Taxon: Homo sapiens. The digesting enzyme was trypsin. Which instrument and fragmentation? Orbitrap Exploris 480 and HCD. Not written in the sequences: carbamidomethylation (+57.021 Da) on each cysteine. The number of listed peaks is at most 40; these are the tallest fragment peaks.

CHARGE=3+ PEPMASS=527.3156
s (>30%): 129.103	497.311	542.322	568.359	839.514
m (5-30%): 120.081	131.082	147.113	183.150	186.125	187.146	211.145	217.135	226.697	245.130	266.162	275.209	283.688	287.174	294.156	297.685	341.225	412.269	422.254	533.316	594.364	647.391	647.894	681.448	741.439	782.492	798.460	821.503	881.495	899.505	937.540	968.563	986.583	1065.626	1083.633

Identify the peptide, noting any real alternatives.
TGKPLPFGTLGVHKK - 99%

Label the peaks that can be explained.
mz,ion
120.081,imm. F
129.103,y1-H2O
131.082,a2
147.113,y1
183.150,internal PL-CO
186.125,internal GK
211.145,internal PL
217.135,internal PF-CO
245.130,internal PF
266.162,internal HK
275.209,y2
287.174,b3
294.156,internal GVH
297.685,b6++
341.225,y6++
412.269,y3
422.254,internal GVHK
497.311,b5
533.316,y10-H2O++
542.322,y10++
568.359,y5
594.364,b6
647.391,y12++
647.894,y12++ M+1
681.448,y6
741.439,b7
782.492,y7
798.460,b8
821.503,y8-H2O
839.514,y8
881.495,b9-H2O
899.505,b9
986.583,y9
1065.626,y10-H2O
1083.633,y10

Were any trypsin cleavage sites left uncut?
The chain stayed uncut after K14, which makes 1.

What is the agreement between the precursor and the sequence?
Error in ppm: +0.2 (calculated m/z 527.3155).

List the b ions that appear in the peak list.
b3, b5, b6, b7, b8 and b9.

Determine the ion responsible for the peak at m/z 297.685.
Ion b6++ is the peak at m/z 297.685: the first 6 residues (TGKPLP), charge 2+.